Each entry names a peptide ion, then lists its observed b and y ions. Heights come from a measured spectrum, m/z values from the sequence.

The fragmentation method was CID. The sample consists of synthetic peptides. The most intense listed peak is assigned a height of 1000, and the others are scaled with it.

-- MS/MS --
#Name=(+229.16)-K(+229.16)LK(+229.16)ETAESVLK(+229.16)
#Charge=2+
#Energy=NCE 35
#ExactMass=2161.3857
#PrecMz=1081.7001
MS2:
#1 376.276=447 "y1"
#2 488.797=43 "y7(2+)"
#3 489.360=575 "y2"
#4 587.428=447 "b1"
#5 588.428=234 "y3"
#6 644.434=85 "b5(2+)"
#7 675.460=809 "y4"
#8 679.952=85 "b6(2+)"
#9 700.512=170 "b2"
#10 731.948=43 "y9(2+)"
#11 744.474=404 "b7(2+)"
#12 787.990=766 "b8(2+)"
#13 804.503=213 "y5"
#14 837.524=766 "b9(2+)"
#15 875.540=255 "y6"
#16 894.066=1000 "b10(2+)"
#17 976.588=830 "y7"
#18 1057.770=447 "b3"
#19 1105.630=298 "y8"
#20 1186.813=596 "b4"
#21 1287.860=192 "b5"
#22 1358.897=298 "b6"
#23 1462.888=362 "y9"
#24 1487.940=766 "b7"
#25 1574.972=255 "b8"
#26 1575.972=532 "y10"
#27 1674.041=426 "b9"
#28 1787.125=681 "b10"

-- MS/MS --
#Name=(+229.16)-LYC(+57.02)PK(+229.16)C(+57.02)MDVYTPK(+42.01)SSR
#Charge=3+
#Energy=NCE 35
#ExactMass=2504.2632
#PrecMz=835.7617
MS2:
#1 343.254=60 "b1"
#2 490.264=10 "y8(2+)"
#3 506.318=70 "b2"
#4 519.289=10 "y4"
#5 547.777=10 "y9(2+)"
#6 560.833=50 "b5(2+)"
#7 616.341=100 "y5"
#8 640.848=70 "b6(2+)"
#9 666.348=70 "b3"
#10 693.313=20 "y11(2+)"
#11 706.369=60 "b7(2+)"
#12 717.389=60 "y6"
#13 763.882=1000 "b8(2+)"
#14 813.416=80 "b9(2+)"
#15 880.452=130 "y7"
#16 894.948=130 "b10(2+)"
#17 920.468=210 "y13(2+)"
#18 945.472=130 "b11(2+)"
#19 979.521=410 "y8"
#20 1000.484=130 "y14(2+)"
#21 1079.051=20 "b13(2+)"
#22 1082.015=230 "y15(2+)"
#23 1094.548=50 "y9"
#24 1120.659=10 "b5"
#25 1122.567=10 "b14(2+)"
#26 1166.083=90 "b15(2+)"
#27 1225.588=40 "y10"
#28 1385.619=30 "y11"

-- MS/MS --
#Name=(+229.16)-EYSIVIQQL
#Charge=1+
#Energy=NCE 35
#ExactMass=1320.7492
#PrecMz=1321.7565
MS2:
#1 522.276=90 "b2"
#2 609.308=240 "b3"
#3 722.392=480 "b4"
#4 821.461=1000 "b5"
#5 934.545=770 "b6"
#6 1062.603=580 "b7"
#7 1190.662=520 "b8"

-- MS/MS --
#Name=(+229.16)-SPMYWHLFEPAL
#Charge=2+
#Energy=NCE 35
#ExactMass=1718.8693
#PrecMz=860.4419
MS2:
#1 300.192=60 "y3"
#2 317.202=20 "b1"
#3 516.252=150 "b6(2+)"
#4 545.295=20 "b3"
#5 572.794=310 "b7(2+)"
#6 576.303=10 "y5"
#7 646.328=160 "b8(2+)"
#8 689.387=20 "y6"
#9 702.344=40 "y11(2+)"
#10 708.359=110 "b4"
#11 710.850=1000 "b9(2+)"
#12 759.376=110 "b10(2+)"
#13 794.895=180 "b11(2+)"
#14 826.446=70 "y7"
#15 894.438=140 "b5"
#16 1012.525=30 "y8"
#17 1031.497=90 "b6"
#18 1144.581=110 "b7"
#19 1291.650=90 "b8"
#20 1403.682=20 "y11"
#21 1420.692=190 "b9"

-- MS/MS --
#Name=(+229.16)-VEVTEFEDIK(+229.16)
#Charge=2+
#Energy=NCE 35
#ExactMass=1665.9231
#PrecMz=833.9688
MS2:
#1 329.239=140 "b1"
#2 376.276=290 "y1"
#3 458.281=440 "b2"
#4 489.360=980 "y2"
#5 557.350=240 "b3"
#6 604.387=250 "y3"
#7 605.332=30 "y8(2+)"
#8 658.397=170 "b4"
#9 733.429=140 "y4"
#10 787.440=350 "b5"
#11 880.498=320 "y5"
#12 934.508=170 "b6"
#13 1009.540=140 "y6"
#14 1063.551=200 "b7"
#15 1110.588=410 "y7"
#16 1178.578=1000 "b8"
#17 1209.656=260 "y8"
#18 1291.662=180 "b9"
#19 1338.699=310 "y9"

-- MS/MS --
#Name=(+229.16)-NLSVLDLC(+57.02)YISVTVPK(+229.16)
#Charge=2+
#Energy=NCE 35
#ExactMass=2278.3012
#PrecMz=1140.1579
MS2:
#1 344.213=30 "b1"
#2 376.276=70 "y1"
#3 457.297=80 "b2"
#4 473.328=1000 "y2"
#5 544.329=110 "b3"
#6 572.397=90 "y3"
#7 643.398=150 "b4"
#8 673.445=180 "y4"
#9 756.482=160 "b5"
#10 772.513=70 "y5"
#11 859.545=250 "y6"
#12 871.509=610 "b6"
#13 972.629=80 "y7"
#14 984.593=230 "b7"
#15 1144.623=100 "b8"
#16 1295.723=110 "y9"
#17 1307.687=180 "b9"
#18 1408.807=190 "y10"
#19 1420.771=320 "b10"
#20 1507.803=90 "b11"
#21 1523.834=80 "y11"
#22 1606.871=100 "b12"
#23 1636.918=60 "y12"
#24 1707.919=100 "b13"
#25 1735.987=20 "y13"
#26 1806.987=50 "b14"
#27 1823.019=30 "y14"

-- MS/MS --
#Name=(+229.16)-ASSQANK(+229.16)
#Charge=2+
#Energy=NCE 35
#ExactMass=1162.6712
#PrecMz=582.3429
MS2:
#1 301.207=440 "b1"
#2 376.276=370 "y1"
#3 388.239=340 "b2"
#4 432.243=10 "y6(2+)"
#5 475.271=230 "b3"
#6 490.319=500 "y2"
#7 561.356=680 "y3"
#8 603.330=400 "b4"
#9 674.367=300 "b5"
#10 689.414=310 "y4"
#11 776.446=490 "y5"
#12 788.410=370 "b6"
#13 863.478=1000 "y6"

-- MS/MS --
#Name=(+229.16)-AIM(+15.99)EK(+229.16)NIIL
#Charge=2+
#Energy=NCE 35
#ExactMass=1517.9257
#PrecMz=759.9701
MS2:
#1 581.339=188 "b6(2+)"
#2 637.881=438 "b7(2+)"
#3 694.423=1000 "b8(2+)"
#4 829.571=62 "y5"

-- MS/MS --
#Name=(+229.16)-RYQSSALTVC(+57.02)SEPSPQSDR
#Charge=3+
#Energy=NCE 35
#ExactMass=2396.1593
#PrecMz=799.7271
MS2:
#1 301.648=42 "y5(2+)"
#2 377.178=42 "y3"
#3 393.691=83 "y7(2+)"
#4 461.751=125 "b6(2+)"
#5 518.293=125 "b7(2+)"
#6 568.817=375 "b8(2+)"
#7 581.743=42 "y10(2+)"
#8 602.289=167 "y5"
#9 618.351=250 "b9(2+)"
#10 677.393=83 "b3"
#11 681.801=42 "y12(2+)"
#12 689.321=125 "y6"
#13 698.366=750 "b10(2+)"
#14 738.343=83 "y13(2+)"
#15 741.882=167 "b11(2+)"
#16 764.425=625 "b4"
#17 773.862=167 "y14(2+)"
#18 786.374=1000 "y7"
#19 806.404=208 "b12(2+)"
#20 898.446=167 "b14(2+)"
#21 915.417=125 "y8"
#22 922.494=83 "b6"
#23 1002.449=250 "y9"
#24 1035.578=125 "b7"
#25 1112.031=167 "b18(2+)"
#26 1136.626=83 "b8"
#27 1162.479=333 "y10"
#28 1235.695=125 "b9"
#29 1261.548=83 "y11"
#30 1362.595=42 "y12"
#31 1611.800=42 "b12"

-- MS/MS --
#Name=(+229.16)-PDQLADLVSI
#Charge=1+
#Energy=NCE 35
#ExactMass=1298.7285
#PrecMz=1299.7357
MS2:
#1 442.250=150 "b2"
#2 570.308=80 "b3"
#3 683.393=110 "b4"
#4 754.430=110 "b5"
#5 869.457=740 "b6"
#6 982.541=580 "b7"
#7 1081.609=1000 "b8"
#8 1168.641=200 "b9"